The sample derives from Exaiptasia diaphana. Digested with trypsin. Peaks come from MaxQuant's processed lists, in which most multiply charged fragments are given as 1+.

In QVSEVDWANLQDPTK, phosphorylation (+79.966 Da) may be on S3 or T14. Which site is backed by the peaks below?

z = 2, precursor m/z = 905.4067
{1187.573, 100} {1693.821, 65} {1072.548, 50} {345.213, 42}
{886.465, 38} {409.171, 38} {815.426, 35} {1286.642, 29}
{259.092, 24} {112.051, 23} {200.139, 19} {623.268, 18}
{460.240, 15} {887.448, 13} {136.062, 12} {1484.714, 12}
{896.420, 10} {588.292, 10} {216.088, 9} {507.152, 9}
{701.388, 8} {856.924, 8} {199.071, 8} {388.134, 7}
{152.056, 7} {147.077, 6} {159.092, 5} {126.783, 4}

The location is S3: QVS[+79.9663]EVDWANLQDPTK. The fragment evidence, y(3) at 345.213, y(9) at 1072.548 and y(10) at 1187.573, agrees with S3 but not with T14.

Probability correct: 99%
Marked peaks: [(345.21, "y(3)"), (460.24, "y(4)"), (588.29, "y(5)"), (701.39, "y(6)"), (815.43, "y(7)"), (886.47, "y(8)"), (1072.55, "y(9)"), (1187.57, "y(10)"), (1286.64, "y(11)"), (1484.71, "y(13)-H3PO4"), (507.15, "b(4)-NH3"), (200.14, "a(2)"), (159.09, "immonium W")]